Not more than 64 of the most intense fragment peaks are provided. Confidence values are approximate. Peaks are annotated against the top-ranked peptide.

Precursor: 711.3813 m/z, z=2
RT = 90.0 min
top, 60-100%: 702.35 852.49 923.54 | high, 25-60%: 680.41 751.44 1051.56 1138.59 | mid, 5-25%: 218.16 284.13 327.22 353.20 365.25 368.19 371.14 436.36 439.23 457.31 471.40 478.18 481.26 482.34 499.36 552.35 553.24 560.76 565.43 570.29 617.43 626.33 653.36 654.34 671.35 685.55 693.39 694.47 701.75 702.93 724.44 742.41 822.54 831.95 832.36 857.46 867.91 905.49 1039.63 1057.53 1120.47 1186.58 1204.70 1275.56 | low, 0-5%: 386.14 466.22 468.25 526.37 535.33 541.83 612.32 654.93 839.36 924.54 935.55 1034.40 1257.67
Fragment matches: 218.16 is y2 +AK | 365.25 is y3 +F | 565.43 is y5 +SL | 680.41 is y6 +D | 751.44 is y7 +A | 852.49 is y8 +T | 923.54 is y9 +A | 1051.56 is y10 +Q | 526.37 is y10++ | 1138.59 is y11 +S | 626.33 is y12++ +L | 654.93 is y13++ +G | 284.13 is b3 +LGL | 371.14 is b4 +S | 499.36 is b5 +Q | 570.29 is b6 +A | 671.35 is b7 +T | 742.41 is b8 +A | 857.46 is b9 +D | 1057.53 is b11 +SL | 1204.70 is b12 +F | 1275.56 is b13 +A | 905.49 is y9-H2O | 353.20 is b4-H2O | 481.26 is b5-H2O | 482.34 is b5-NH3 | 552.35 is b6-H2O | 653.36 is b7-H2O | 724.44 is b8-H2O | 839.36 is b9-H2O | 1039.63 is b11-H2O | 1186.58 is b12-H2O | 1257.67 is b13-H2O | 471.40 is a5 | 702.35 is parent-H2O++ | 924.54 is y9 13C
Matches:
- LGLSQATADSLFAK: very high, 99%
Calculated mass: 1420.7562 Da
Precursor mass error: -5.7 ppm
Bonds covered: 12 of 13
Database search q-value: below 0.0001
Measured neutral mass: 1420.748 Da
Residues the ladder does not order: S10-L11

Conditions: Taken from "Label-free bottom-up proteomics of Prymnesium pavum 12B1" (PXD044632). Sample origin: Prymnesium parvum. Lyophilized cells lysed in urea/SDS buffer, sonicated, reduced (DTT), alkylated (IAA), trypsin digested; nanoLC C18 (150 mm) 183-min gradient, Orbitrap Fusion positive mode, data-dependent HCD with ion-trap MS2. Recorded for this sample: strain: 12B1; material: lyophilized cell pellet; extract: tryptic peptides (urea/SDS lysate). Proteolysis was carried out with trypsin. Instrument and fragmentation method: Orbitrap Fusion, CID. Fragment masses are of low resolution, good to about 0.5 m/z.